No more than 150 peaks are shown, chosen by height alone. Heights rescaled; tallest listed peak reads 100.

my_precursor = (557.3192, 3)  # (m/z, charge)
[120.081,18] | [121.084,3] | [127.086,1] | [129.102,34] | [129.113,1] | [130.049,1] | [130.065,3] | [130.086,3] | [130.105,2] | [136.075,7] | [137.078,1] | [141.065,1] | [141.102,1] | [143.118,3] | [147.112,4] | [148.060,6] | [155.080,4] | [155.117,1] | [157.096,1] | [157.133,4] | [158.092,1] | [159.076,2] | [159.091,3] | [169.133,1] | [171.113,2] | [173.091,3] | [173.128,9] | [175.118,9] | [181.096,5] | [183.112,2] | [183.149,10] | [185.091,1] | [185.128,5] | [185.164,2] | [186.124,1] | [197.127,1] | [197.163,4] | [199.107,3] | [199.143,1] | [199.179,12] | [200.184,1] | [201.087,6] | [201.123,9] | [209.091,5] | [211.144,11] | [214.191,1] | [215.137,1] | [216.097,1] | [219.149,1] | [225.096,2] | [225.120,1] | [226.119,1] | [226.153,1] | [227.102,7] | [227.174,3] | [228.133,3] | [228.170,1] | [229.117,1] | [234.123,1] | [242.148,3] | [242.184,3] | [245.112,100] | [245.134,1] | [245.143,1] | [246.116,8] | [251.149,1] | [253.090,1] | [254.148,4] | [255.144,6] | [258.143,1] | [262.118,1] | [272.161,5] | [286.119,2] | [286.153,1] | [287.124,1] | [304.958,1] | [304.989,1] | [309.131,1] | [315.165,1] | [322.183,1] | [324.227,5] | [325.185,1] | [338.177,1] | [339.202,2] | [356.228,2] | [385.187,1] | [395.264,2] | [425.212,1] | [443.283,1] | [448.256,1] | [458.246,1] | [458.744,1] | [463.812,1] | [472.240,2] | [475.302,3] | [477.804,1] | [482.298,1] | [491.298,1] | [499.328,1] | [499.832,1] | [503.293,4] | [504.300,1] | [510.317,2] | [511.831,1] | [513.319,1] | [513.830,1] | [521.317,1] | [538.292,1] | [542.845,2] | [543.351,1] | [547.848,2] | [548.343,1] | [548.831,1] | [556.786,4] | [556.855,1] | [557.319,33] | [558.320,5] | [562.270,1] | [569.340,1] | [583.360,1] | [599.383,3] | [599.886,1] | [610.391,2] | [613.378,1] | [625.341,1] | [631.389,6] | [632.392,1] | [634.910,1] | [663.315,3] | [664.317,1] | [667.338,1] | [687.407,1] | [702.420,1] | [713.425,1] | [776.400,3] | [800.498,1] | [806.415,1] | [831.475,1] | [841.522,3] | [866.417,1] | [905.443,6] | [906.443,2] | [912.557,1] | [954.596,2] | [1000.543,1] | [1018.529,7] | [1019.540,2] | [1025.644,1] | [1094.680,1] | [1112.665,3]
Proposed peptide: KINFKPLLASLAEPE
Assignment confidence: 99%
Matched intensity: 42% | From protein: Ubiquitin-like modifier-activating enzyme 1 Y (Uba1y, P31254) | Neutral mass: 1668.936 Da | Order taken from the database: K1-I2, P6-L7, A12-E13
Fragment matches:
120.081	imm F
121.084	imm F 13C
130.049	y1-H2O
148.060	y1
214.191	a2
227.102	y2-H2O
242.184	b2
245.112	y2
246.116	y2 13C
324.227	PLL internal
339.202	b3-NH3
356.228	b3
395.264	PLLA internal
475.302	a4
477.804	b8(2+)
503.293	b4
504.300	b4 13C
513.319	b9(2+)
547.848	b10-H2O(2+)
557.319	prec(3+)
613.378	b11(2+)
631.389	b5
632.392	b5 13C
713.425	b13(2+)
841.522	b7
954.596	b8
1025.644	b9
1094.680	b10-H2O
1112.665	b10

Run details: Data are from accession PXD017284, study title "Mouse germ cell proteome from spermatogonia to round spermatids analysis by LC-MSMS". Organism: Mus musculus. Sample details: material: male germ cells; fraction: fraction 5. Peptides were produced with trypsin as the protease. Which instrument and fragmentation? Q Exactive HF and HCD.